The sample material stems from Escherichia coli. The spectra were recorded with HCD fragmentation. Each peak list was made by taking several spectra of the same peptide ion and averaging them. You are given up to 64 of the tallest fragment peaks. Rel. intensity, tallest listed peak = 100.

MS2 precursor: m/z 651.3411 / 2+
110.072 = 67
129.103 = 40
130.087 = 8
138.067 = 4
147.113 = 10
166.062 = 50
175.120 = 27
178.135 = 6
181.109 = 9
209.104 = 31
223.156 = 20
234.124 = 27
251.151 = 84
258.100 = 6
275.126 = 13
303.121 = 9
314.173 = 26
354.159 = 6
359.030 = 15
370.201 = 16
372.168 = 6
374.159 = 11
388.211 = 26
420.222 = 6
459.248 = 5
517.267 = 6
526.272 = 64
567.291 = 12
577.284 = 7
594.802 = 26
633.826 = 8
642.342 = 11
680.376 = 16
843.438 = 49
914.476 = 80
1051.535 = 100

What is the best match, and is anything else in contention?
IHHAYLFSGTR
Confidence: confident

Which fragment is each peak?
[(110.072, "immonium H"), (175.120, "y1"), (181.109, "int. HA-CO"), (209.104, "int. HA"), (223.156, "a2"), (251.151, "b2"), (275.126, "int. HH"), (370.201, "b3-H2O"), (372.168, "int. HAY"), (388.211, "b3"), (420.222, "y4"), (459.248, "b4"), (517.267, "y9-H2O 2+"), (526.272, "y9 2+"), (567.291, "y5"), (594.802, "y10 2+"), (642.342, "p-H2O 2+"), (680.376, "y6"), (843.438, "y7"), (914.476, "y8"), (1051.535, "y9")]

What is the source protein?
DNA polymerase III subunit tau (dnaX, P06710), residues 37 to 47.

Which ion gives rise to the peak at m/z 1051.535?
The ion y9 accounts for m/z 1051.535: the last 9 residues (HAYLFSGTR), charge 1+.

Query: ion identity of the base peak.
m/z 1051.535 is due to y9, that is, the last 9 residues (HAYLFSGTR), charge 1+.